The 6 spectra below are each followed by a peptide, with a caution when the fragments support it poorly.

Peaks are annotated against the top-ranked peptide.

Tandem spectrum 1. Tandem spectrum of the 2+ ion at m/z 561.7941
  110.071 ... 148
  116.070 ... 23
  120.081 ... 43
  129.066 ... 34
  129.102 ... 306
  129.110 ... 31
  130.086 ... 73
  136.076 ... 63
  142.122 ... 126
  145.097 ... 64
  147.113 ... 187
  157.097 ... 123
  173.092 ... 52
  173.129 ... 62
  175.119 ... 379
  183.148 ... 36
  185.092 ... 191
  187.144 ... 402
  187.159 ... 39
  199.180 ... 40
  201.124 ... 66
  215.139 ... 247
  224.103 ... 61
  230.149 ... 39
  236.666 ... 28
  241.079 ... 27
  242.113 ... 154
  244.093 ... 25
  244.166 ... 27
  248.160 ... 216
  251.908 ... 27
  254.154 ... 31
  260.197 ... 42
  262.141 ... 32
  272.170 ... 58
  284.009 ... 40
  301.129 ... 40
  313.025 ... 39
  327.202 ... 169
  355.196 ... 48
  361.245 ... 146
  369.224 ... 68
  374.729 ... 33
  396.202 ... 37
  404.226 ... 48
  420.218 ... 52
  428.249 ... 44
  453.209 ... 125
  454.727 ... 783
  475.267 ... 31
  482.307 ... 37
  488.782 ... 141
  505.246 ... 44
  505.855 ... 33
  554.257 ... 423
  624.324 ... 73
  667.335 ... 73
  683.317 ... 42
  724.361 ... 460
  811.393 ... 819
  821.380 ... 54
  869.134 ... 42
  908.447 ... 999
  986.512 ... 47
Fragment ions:
136.076: imm. Y
157.097: internal-PS-CO
175.119: y1
185.092: internal-PS
187.144: a2
215.139: b2
224.103: internal-PSG-H2O
242.113: internal-PSG
355.196: internal-PSGI
453.209: y3
454.727: y8²⁺
505.246: y9²⁺
554.257: y4
667.335: y5
724.361: y6
811.393: y7
908.447: y8
Top hit: ITPSGITYDR (99%)
Mass error: +1.7 ppm
Protein match: E3 ubiquitin-protein ligase CHIP (STUB1, Q9UNE7)
Location: 245-254
Order not fixed by the main ion series: Y8-D9

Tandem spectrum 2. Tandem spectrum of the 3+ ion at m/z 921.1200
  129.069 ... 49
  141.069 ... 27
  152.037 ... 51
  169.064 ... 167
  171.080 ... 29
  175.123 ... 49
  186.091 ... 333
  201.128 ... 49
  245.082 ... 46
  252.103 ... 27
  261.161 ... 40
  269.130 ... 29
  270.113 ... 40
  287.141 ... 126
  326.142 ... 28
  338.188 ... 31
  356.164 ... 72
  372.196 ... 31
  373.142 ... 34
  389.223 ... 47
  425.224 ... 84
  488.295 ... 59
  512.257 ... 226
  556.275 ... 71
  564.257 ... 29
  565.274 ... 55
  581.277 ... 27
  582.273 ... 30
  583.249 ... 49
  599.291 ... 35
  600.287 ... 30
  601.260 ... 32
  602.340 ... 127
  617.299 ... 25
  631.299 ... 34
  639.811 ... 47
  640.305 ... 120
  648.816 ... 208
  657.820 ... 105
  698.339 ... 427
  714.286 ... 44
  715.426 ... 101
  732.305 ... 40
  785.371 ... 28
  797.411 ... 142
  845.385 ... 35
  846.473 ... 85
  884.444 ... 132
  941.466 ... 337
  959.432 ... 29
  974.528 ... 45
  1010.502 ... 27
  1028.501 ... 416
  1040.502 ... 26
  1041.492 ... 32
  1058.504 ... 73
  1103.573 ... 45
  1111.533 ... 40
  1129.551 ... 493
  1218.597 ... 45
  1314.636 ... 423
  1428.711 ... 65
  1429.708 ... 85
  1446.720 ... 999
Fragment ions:
175.123: y1
338.188: y2
425.224: y3
512.257: y4
556.275: y10-H2O²⁺
565.274: y10²⁺
648.816: y12-H2O²⁺
657.820: y12²⁺
698.339: y5
797.411: y6
884.444: y7
941.466: y8
1028.501: y9
1111.533: y10-H2O
1129.551: y10
1314.636: y12
Top hit: [Acetyl]-FETVSVGDLTEVKGQTSGSVWSSYR (55%); else another sequence or form (45%)

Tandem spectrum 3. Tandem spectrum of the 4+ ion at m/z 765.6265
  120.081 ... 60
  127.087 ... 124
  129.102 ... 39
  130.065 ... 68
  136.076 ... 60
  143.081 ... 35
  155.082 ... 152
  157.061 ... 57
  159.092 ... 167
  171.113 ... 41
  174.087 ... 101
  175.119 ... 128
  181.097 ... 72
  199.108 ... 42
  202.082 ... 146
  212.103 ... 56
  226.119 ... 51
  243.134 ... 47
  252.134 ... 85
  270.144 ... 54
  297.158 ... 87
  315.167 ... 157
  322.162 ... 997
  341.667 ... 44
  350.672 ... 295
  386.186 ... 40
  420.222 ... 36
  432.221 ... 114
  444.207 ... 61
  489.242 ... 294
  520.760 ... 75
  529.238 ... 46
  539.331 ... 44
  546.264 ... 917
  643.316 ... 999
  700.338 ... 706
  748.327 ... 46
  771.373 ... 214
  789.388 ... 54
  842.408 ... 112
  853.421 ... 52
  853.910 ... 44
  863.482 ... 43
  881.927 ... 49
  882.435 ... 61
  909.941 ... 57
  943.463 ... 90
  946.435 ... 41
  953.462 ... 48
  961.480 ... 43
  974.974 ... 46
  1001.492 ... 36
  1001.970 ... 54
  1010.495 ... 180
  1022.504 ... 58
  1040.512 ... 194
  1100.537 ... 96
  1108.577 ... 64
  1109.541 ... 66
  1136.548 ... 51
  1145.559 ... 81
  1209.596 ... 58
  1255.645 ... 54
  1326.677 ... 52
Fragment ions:
127.087: internal-PG-CO
143.081: internal-AA
155.082: internal-PG
159.092: imm. W
171.113: internal-PT-CO
175.119: y1
181.097: internal-PT-H2O
199.108: internal-PT
212.103: internal-GPG
226.119: internal-AGP
252.134: internal-APT-H2O
270.144: internal-APT
297.158: internal-AAGP
322.162: y7²⁺
341.667: y8-H2O²⁺
350.672: y8²⁺
432.221: y4
489.242: y5
520.760: y12²⁺
529.238: y6-NH3
546.264: y6
643.316: y7
700.338: y8
771.373: y9
842.408: y10
943.463: y11
974.974: b16²⁺
1001.492: b17-H2O²⁺
1010.495: b17²⁺
1022.504: y12-H2O
1040.512: y12
1100.537: b19-H2O²⁺
1109.541: b19²⁺
1136.548: b20-NH3²⁺
Top hit: LPGDSC[Carbamidomethyl]RDDLRLHVQWAPTAAGPGGGAER (90%)
Mass error: -0.7 ppm
Protein match: Peroxisomal leader peptide-processing protease (TYSND1, Q2T9J0)
Location: 72-100
Order not fixed by the main ion series: L1-W16, G26-E28

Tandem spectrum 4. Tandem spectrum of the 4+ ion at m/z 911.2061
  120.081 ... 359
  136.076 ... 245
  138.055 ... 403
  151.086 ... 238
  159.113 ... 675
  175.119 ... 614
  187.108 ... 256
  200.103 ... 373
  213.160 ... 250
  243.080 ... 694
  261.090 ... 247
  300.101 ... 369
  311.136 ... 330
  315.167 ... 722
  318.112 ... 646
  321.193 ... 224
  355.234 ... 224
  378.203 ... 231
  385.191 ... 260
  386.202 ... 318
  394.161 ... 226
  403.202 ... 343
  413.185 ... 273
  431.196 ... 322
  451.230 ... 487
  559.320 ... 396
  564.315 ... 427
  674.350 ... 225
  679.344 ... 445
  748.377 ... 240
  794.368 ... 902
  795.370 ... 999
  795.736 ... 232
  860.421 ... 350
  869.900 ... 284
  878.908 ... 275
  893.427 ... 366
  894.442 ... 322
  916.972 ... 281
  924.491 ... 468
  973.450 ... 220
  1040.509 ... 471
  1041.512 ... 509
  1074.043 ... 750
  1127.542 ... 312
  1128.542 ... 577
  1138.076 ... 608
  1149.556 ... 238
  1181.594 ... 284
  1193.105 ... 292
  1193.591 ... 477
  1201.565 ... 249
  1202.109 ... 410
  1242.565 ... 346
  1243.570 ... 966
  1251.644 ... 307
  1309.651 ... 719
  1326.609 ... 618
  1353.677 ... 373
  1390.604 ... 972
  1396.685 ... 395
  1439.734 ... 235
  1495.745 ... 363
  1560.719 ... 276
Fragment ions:
120.081: imm. F
136.076: imm. Y
159.113: a2
175.119: y1
187.108: b2
315.167: b3
386.202: b4
559.320: y5
674.350: y6
748.377: y14²⁺
860.421: y16²⁺
916.972: y17²⁺
924.491: y8
1074.043: b20²⁺
1138.076: y21²⁺
1181.594: y11
1193.105: y22-H2O²⁺
1193.591: y22-NH3²⁺
1202.109: y22²⁺
1251.644: y23²⁺
1309.651: y12
1353.677: y25²⁺
1439.734: y27²⁺
1495.745: b14
Top hit: SVQAQYSTAGFVQQSNLLSHSVQAADHLDSISPR (99%)
Mass error: +2.3 ppm
Protein match: Uncharacterized protein FLJ45252 (Q6ZSR9)
Location: 215-248
Order not fixed by the main ion series: S1-V2, Q5-S7, T8-A9, G10-F11, S15-L17, S19-H20, S21-V22, A24-D26, H27-L28, S30-P33

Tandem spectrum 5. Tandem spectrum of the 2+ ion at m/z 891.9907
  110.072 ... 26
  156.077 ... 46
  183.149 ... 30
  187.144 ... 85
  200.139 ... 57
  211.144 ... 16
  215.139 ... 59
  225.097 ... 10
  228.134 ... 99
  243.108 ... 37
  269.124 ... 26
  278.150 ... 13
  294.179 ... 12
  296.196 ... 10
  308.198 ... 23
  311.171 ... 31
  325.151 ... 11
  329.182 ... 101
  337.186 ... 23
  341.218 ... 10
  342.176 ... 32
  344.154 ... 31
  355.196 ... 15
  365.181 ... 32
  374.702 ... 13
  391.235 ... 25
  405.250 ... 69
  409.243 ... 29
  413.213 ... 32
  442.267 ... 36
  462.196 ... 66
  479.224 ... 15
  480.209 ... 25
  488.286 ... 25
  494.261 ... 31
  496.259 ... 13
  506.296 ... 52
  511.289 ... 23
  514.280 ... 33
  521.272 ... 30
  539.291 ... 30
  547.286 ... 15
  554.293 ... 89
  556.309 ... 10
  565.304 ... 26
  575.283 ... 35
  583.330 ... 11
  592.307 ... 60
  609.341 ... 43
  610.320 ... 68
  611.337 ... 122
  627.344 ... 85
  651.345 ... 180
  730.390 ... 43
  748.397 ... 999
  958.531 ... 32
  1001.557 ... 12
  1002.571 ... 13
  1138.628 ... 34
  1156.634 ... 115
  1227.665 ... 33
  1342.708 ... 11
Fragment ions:
110.072: imm. H
156.077: y1
183.149: internal-PI-CO
187.144: a2
200.139: internal-LN-CO
211.144: internal-PI
215.139: b2
225.097: y2-H2O
228.134: internal-LN
243.108: y2
308.198: internal-PIP
311.171: b3-H2O
329.182: b3
341.218: internal-LNL
342.176: internal-NLN
344.154: y3
405.250: internal-PIPP
409.243: internal-PTPI
413.213: internal-NLNA
442.267: b4
506.296: internal-PTPIP
554.293: y5
556.309: b5
610.320: b6-NH3
627.344: b6
651.345: y6
730.390: y7-H2O
748.397: y7
958.531: y9
1138.628: y11-H2O
1156.634: y11
1227.665: y12
Top hit: TLNLNAPTPIPPPITSH (99%)
Mass error: -0.4 ppm
Protein match: Uncharacterized protein C8orf74 (C8orf74, Q6P047)
Location: 256-272
Order not fixed by the main ion series: T1-L2, P7-T8, P9-I10, P13-I14

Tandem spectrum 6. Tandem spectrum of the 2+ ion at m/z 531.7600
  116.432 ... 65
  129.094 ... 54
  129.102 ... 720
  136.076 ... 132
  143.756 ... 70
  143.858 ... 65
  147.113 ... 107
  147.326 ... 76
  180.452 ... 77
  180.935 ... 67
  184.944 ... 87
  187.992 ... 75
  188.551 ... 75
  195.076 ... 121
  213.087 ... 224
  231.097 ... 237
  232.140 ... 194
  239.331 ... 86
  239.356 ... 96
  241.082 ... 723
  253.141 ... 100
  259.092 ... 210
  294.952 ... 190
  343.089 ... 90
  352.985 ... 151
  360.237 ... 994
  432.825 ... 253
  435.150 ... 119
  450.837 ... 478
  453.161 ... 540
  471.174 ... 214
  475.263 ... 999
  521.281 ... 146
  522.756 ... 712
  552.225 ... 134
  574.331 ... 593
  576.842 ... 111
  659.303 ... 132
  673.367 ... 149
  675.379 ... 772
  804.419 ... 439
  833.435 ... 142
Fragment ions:
129.102: y1-H2O
147.113: y1
231.097: a2
241.082: b2-H2O
259.092: b2
360.237: y3
471.174: b4-H2O
475.263: y4
522.756: parent-H2O²⁺
574.331: y5
675.379: y6
804.419: y7
Top hit: EEETVDGRK (99%)
Mass error: +6.1 ppm
Protein match: Cellular retinoic acid-binding protein 1 (CRABP1, P29762)
Location: 73-81
Order not fixed by the main ion series: G7-R8

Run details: The material is from Homo sapiens. Spectra were acquired by HCD fragmentation.